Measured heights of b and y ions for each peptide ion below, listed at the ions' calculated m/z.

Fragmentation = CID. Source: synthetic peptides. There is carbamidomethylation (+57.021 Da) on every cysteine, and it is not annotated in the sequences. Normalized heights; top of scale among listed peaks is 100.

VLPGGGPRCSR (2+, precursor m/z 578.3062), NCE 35
472.230:100 [y9++]
528.772:10 [y10++]
943.453:7 [y9+]
395.193:3 [y7++]
981.493:3 [b10+]
213.160:2 [b2+]
422.182:2 [y3+]
734.431:2 [b8+]
846.400:1 [y8+]

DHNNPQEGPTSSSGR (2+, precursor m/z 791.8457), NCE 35
1102.512:100 [y11+]
748.358:67 [y8+]
734.332:32 [y14++]
835.333:32 [b7+]
1330.598:28 [y13+]
1216.555:26 [y12+]
481.179:24 [b4+]
877.401:18 [y9+]
253.093:15 [b2+]
691.337:15 [y7+]
367.136:9 [b3+]
493.237:9 [y5+]
706.290:9 [b6+]
892.354:8 [b8+]
406.204:6 [y4+]
551.760:5 [y11++]
1090.455:5 [b10+]
665.803:4 [y13++]
1177.487:4 [b11+]
319.172:3 [y3+]
1005.460:3 [y10+]
1264.519:3 [b12+]
446.681:2 [b8++]
578.232:2 [b5+]
1408.572:2 [b14+]
418.170:1 [b7++]

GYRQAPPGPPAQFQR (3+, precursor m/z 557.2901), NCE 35
547.791:100 [y10++]
422.227:50 [y7++]
462.738:46 [b9++]
576.289:32 [b5+]
746.394:29 [y6+]
827.416:28 [b8+]
414.212:22 [b8++]
843.447:15 [y7+]
385.701:14 [b7++]
337.174:13 [b6++]
546.783:11 [b11++]
505.252:8 [b4+]
511.264:7 [b10++]
748.376:7 [b14++]
997.521:7 [y9+]
499.264:6 [y9++]
578.305:6 [y4+]
649.342:6 [y5+]
673.342:6 [b6+]
900.469:6 [y8+]
684.346:5 [b13++]
583.309:4 [y11++]
610.812:4 [b12++]
725.389:4 [y13++]
377.193:3 [b3+]
450.246:3 [y3+]
647.339:3 [y12++]
373.701:2 [y6++]
175.119:1 [y1+]
288.648:1 [b5++]
303.178:1 [y2+]
770.394:1 [b7+]

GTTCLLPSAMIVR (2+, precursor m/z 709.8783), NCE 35
773.434:100 [y7+]
646.323:36 [b6+]
886.518:21 [y8+]
681.368:12 [y12++]
533.239:6 [b5+]
630.844:6 [y11++]
999.602:6 [y9+]
589.349:4 [y5+]
274.187:3 [y2+]
387.271:3 [y3+]
518.312:3 [y4+]
580.320:3 [y10++]
676.381:3 [y6+]
1145.569:3 [b11+]
743.376:2 [b7+]
901.445:2 [b9+]
1032.485:2 [b10+]
1159.633:2 [y10+]
1244.638:2 [b12+]
830.408:1 [b8+]

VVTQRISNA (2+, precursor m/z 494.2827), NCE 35
789.421:100 [y7+]
395.214:44 [y7++]
449.759:38 [b8++]
697.436:31 [b6+]
784.468:26 [b7+]
199.144:21 [b2+]
584.352:14 [b5+]
291.130:13 [y3+]
404.214:10 [y4+]
688.374:10 [y6+]
204.098:9 [y2+]
560.315:9 [y5+]
444.749:7 [y8++]
300.192:6 [b3+]
428.250:5 [b4+]
888.490:2 [y8+]
292.679:1 [b5++]
344.690:1 [y6++]
392.737:1 [b7++]

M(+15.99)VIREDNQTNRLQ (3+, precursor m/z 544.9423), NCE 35
693.858:100 [y11++]
743.392:83 [y12++]
631.352:68 [y5+]
501.737:57 [b8++]
530.305:52 [y4+]
687.333:48 [b11++]
637.316:28 [y10++]
437.708:25 [b7++]
760.366:22 [b6+]
874.409:13 [b7+]
247.111:10 [b2+]
380.209:10 [y6++]
416.262:10 [y3+]
759.411:10 [y6+]
360.195:8 [b3+]
552.261:8 [b9++]
260.160:7 [y2+]
316.180:7 [y5++]
516.296:7 [b4+]
437.230:5 [y7++]
494.744:5 [y8++]
645.339:5 [b5+]
258.652:3 [b4++]
609.283:3 [b10++]
873.454:3 [y7+]
1002.467:3 [b8+]

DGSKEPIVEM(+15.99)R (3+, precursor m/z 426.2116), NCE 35
550.265:100 [y4+]
275.636:75 [y4++]
451.197:57 [y3+]
727.362:42 [b7+]
364.185:41 [b7++]
413.719:28 [b8++]
551.758:28 [b10++]
614.278:20 [b6+]
552.790:11 [y9++]
517.225:10 [b5+]
322.154:9 [y2+]
307.643:7 [b6++]
380.705:5 [y6++]
226.102:4 [y3++]
332.178:4 [y5++]
388.183:3 [b4+]
478.240:3 [b9++]
509.273:3 [y8++]
173.056:2 [b2+]
175.119:2 [y1+]
581.300:2 [y10++]
826.430:2 [b8+]
260.088:1 [b3+]

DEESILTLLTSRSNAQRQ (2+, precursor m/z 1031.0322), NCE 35
973.519:100 [y17++]
908.997:25 [y16++]
844.476:24 [y15++]
957.998:13 [b17++]
1358.716:9 [b12+]
1014.535:8 [b9+]
703.348:5 [y6+]
859.449:5 [y7+]
901.451:3 [b8+]
461.151:2 [b4+]
637.352:2 [y11++]
687.320:2 [b6+]
744.418:2 [y13++]
788.367:2 [b7+]
946.481:2 [y8+]
1445.748:2 [b13+]
502.273:1 [y4+]
616.316:1 [y5+]
800.960:1 [y14++]
1630.828:1 [b15+]

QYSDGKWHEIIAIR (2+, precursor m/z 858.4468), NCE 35
611.856:100 [y10++]
851.510:67 [y7+]
1037.589:65 [y8+]
1222.705:41 [y10+]
712.886:26 [y12++]
714.451:24 [y6+]
585.408:23 [y5+]
794.418:18 [y13++]
472.324:12 [y4+]
359.240:11 [y3+]
1424.765:8 [y12+]
494.188:5 [b4+]
519.298:5 [y8++]
669.370:5 [y11++]
679.305:5 [b6+]
1131.485:5 [b9+]
1165.684:5 [y9+]
1541.775:5 [b13+]
288.203:3 [y2+]
551.210:3 [b5+]
583.346:3 [y9++]
1002.443:3 [b8+]
1244.569:3 [b10+]
1337.732:3 [y11+]
1357.654:3 [b11+]

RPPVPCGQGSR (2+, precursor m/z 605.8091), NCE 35
1054.510:100 [y10+]
527.759:76 [y10++]
450.282:42 [b4+]
761.336:32 [y7+]
957.457:24 [y9+]
1036.499:23 [b10+]
892.446:14 [b8+]
381.172:8 [y7++]
504.252:8 [y5+]
707.366:8 [b6+]
949.467:7 [b9+]
254.161:6 [b2+]
860.404:6 [y8+]
518.753:5 [b10++]
764.387:5 [b7+]
475.237:4 [b9++]
479.232:4 [y9++]
175.119:3 [y1+]
430.706:3 [y8++]
447.231:3 [y4+]
547.335:3 [b5+]
319.172:2 [y3+]
351.214:1 [b3+]
446.727:1 [b8++]
664.283:1 [y6+]